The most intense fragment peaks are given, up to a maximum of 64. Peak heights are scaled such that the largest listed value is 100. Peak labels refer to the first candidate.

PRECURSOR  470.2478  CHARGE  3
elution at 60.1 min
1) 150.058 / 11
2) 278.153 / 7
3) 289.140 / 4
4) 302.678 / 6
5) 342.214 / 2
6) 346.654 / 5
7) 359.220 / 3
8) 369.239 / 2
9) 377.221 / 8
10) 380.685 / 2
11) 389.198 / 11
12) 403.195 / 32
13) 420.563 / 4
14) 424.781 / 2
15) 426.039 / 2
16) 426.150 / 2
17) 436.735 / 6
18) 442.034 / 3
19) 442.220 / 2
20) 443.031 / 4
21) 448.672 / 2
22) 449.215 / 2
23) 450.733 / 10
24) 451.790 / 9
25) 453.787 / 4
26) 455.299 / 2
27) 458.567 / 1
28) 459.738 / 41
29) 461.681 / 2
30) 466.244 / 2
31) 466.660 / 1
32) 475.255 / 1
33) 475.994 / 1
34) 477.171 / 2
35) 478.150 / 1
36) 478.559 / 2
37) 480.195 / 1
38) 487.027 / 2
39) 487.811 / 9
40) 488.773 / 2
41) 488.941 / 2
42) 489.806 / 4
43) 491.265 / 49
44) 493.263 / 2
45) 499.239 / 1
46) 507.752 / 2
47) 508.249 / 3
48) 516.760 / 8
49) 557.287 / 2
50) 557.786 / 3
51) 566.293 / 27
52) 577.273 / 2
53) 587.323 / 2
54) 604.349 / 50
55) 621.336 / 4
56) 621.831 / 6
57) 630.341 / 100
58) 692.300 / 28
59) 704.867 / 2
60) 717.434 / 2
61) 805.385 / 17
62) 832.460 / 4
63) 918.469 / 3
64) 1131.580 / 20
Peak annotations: 150.06 y1 +M; 278.15 y2 +K; 377.22 y3 +V; 491.27 y4 +N; 604.35 y5 +L; 302.68 y5²⁺; 717.43 y6 +L; 359.22 y6²⁺; 832.46 y7 +D; 449.22 b3 +REY; 577.27 b4 +Q; 289.14 b4²⁺; 692.30 b5 +D; 346.65 b5²⁺; 805.39 b6 +L; 403.20 b6²⁺; 918.47 b7 +L; 459.74 b7²⁺; 516.76 b8²⁺ +N; 1131.58 b9 +V; 566.29 b9²⁺; 630.34 b10²⁺ +K; 587.32 y5-NH3; 450.73 b7-H2O²⁺; 507.75 b8-H2O²⁺; 508.25 b8-NH3²⁺; 557.29 b9-H2O²⁺; 557.79 b9-NH3²⁺; 621.34 b10-H2O²⁺; 621.83 b10-NH3²⁺; 704.87 precursor²⁺; 342.21 internal NVK; 455.30 internal LNVK
Call: REYQDLLNVKM (99%)
Calculated monoisotopic mass: 1407.7180 Da | Intensity explained: 84% | Bonds covered: 8 of 10 | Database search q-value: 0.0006 | Residues the ladder does not order: R1-Y3

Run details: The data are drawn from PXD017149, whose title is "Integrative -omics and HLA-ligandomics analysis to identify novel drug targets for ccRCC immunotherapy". Source species: Homo sapiens. HLA class I (W6/32) and class II (Tü39, L243) peptide complexes immunoaffinity purified from tissue; peptides analysed by reversed-phase nanoLC-MS/MS on LTQ Orbitrap, five technical replicates per sample; Proteome Discoverer search, unspecific cleavage, 5% FDR. Conditions of this sample: material: tumor tissue; clinical group: clear cell renal cell carcinoma; extract: HLA class I peptides (W6/32 immunoprecipitation). Was there a digestion step? No, the peptides were measured without protease treatment. The instrument in this experiment was LTQ Orbitrap; ions were fragmented by CID.